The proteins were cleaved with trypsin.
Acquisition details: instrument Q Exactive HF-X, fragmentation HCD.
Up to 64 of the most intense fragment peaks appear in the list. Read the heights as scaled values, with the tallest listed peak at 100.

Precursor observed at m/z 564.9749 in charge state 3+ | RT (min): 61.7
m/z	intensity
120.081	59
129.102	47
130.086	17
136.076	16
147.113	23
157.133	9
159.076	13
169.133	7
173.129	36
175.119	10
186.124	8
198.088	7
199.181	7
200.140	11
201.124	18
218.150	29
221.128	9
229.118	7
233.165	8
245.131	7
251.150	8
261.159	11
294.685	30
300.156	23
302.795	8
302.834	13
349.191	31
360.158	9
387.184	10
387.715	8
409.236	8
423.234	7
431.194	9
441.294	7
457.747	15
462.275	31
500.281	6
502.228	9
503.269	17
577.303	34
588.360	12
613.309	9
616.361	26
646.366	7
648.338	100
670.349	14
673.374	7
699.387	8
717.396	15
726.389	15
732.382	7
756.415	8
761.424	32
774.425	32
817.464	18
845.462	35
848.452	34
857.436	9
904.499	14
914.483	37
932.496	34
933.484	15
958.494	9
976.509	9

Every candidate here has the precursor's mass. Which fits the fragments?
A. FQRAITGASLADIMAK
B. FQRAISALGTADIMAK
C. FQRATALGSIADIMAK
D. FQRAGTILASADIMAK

A - FQRAITGASLADIMAK.

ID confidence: 99%
Peak identities: {"imm. F": 120.081, "y1-H2O": 129.102, "y1-NH3": 130.086, "y1": 147.113, "TG internal": 159.076, "y2-H2O": 200.140, "y2-NH3": 201.124, "y2": 218.150, "DI internal": 229.118, "IM internal": 245.131, "LAD internal": 300.156, "y3": 349.191, "DIM internal": 360.158, "SLAD internal": 387.184, "b7++": 387.715, "b8++": 423.234, "ADIM internal": 431.194, "b9-H2O++": 457.747, "y4": 462.275, "b4": 503.269, "y5": 577.303, "a5": 588.360, "b5": 616.361, "y6": 648.338, "b6-H2O": 699.387, "b6": 717.396, "b7-H2O": 756.415, "y7": 761.424, "b7": 774.425, "a8": 817.464, "b8": 845.462, "y8": 848.452, "a9": 904.499, "b9-H2O": 914.483, "b9": 932.496, "y10-H2O": 958.494, "y10": 976.509}